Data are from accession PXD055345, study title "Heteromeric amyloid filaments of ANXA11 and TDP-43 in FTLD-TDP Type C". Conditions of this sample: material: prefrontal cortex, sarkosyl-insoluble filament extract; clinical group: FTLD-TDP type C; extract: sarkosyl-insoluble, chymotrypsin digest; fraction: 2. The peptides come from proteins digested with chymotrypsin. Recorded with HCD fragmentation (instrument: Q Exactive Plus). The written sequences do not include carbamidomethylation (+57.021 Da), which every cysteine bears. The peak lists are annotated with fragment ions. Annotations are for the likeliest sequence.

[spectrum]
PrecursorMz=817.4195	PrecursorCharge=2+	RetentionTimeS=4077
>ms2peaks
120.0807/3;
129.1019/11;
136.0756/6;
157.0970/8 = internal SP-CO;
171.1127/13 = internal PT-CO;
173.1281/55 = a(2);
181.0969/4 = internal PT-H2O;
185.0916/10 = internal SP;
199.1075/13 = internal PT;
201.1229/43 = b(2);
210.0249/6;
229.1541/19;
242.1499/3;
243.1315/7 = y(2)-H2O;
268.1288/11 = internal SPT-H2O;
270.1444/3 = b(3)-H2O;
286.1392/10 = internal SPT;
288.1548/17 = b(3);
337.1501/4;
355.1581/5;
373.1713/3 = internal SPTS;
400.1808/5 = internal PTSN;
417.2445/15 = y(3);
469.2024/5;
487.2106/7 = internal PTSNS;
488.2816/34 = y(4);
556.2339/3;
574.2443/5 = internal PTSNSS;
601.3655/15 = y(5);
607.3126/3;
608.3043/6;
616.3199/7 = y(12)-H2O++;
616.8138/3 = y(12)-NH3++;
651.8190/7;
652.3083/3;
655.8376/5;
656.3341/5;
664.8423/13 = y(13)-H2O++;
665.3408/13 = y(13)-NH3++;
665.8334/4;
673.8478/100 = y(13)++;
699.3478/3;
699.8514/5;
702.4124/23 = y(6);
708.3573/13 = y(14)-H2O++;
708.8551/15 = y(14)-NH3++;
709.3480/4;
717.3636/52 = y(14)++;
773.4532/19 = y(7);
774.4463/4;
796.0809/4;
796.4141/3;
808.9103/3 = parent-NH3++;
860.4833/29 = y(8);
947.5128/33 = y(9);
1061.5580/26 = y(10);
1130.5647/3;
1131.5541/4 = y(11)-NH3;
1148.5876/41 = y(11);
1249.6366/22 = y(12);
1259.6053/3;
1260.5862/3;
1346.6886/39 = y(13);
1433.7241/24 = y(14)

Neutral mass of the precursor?
1632.824 Da, calculated as (m/z − 1.00728) × 2.

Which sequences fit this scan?
SISPTSNSSATIAREL, probability 99%

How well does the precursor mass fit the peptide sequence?
Taking 817.4232 as the calculated m/z, the error equals -4.5 ppm.